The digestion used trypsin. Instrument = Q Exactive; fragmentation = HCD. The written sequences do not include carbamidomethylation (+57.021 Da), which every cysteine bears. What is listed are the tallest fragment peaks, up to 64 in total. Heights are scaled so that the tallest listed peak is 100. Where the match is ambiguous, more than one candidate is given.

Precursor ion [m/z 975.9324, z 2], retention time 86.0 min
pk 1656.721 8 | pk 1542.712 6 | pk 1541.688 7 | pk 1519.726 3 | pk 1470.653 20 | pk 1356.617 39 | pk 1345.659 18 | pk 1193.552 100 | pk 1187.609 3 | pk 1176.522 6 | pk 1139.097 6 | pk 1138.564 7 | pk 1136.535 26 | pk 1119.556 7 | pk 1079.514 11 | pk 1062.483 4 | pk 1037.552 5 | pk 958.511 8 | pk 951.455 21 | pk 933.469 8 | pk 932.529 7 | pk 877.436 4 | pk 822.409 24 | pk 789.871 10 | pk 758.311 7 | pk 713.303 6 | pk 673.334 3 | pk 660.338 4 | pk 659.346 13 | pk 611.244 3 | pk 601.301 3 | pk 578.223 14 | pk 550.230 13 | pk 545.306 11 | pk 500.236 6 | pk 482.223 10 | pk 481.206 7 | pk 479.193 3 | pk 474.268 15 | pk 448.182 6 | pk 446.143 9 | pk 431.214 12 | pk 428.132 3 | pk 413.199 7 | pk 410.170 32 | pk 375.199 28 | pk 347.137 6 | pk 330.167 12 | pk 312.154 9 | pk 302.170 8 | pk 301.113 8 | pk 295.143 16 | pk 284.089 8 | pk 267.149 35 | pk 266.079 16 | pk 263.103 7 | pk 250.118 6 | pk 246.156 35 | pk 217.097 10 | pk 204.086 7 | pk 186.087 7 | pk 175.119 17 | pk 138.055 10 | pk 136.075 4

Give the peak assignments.
y1 175.119, y2 246.156, y3 375.199, y4 474.268, y5 545.306, y6 659.346, y7 822.409, y8 951.455, y9 1079.514, y10 1136.535, y11 1193.552, y12 1356.617, y13 1470.653, y14 1541.688, y15 1656.721, b2 295.143, b3 410.170, b4 481.206, b6 758.311, y9-NH3 1062.483, y11-NH3 1176.522, b5-NH3 578.223, a2 267.149, internal-AN 186.087, internal-FD 263.103, internal-DAN 301.113, internal-FDAN 448.182, Y immonium 136.075

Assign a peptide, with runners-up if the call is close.
FFDANYGGQEYNAVEAR, secure

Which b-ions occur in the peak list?
b2, b3, b4 and b6.

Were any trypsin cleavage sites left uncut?
It has none.